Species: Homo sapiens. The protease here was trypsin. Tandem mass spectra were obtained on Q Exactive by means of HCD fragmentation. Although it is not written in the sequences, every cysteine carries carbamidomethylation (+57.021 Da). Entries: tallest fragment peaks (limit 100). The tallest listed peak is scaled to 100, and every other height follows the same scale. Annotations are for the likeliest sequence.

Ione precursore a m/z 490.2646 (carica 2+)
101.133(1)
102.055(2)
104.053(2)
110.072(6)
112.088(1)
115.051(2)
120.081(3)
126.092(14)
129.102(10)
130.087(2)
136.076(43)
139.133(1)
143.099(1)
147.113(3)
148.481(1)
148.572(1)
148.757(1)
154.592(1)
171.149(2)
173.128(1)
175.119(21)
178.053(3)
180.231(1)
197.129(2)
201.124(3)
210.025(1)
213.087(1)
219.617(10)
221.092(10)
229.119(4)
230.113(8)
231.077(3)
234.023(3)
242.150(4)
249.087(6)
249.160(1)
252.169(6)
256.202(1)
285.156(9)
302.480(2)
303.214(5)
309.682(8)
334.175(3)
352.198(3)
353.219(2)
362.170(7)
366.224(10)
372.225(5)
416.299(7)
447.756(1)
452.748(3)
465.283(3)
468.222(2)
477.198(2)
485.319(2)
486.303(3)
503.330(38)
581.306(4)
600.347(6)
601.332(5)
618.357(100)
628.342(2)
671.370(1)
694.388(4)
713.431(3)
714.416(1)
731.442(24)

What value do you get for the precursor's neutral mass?
978.515 Da, calculated as (m/z − 1.00728) × 2.

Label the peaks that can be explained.
112.088	imm R-17
136.076	imm Y
173.128	internal-LS-28
175.119	y1
201.124	internal-LS
221.092	a2
229.119	internal-ID
231.077	b2-18
249.087	b2
252.169	y4^2+
303.214	y2
309.682	y5^2+
334.175	a3
362.170	b3
366.224	y6^2+
447.756	y7^2+
477.198	b4
485.319	y4-18
486.303	y4-17
503.330	y4
600.347	y5-18
601.332	y5-17
618.357	y5
713.431	y6-18
714.416	y6-17
731.442	y6

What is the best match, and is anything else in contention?
* [+27.9949]-GYIDLSKR - 0.85

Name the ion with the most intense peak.
The peak at m/z 618.357 is y5: the last 5 residues (DLSKR), charge 1+.

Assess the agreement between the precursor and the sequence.
Referenced to the computed m/z of 490.2640, the error is +1.2 ppm.

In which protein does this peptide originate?
Eukaryotic translation initiation factor 2 subunit 1 (EIF2S1, P05198), residues 81 to 88.

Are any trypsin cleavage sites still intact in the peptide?
It contains 1, located after K7.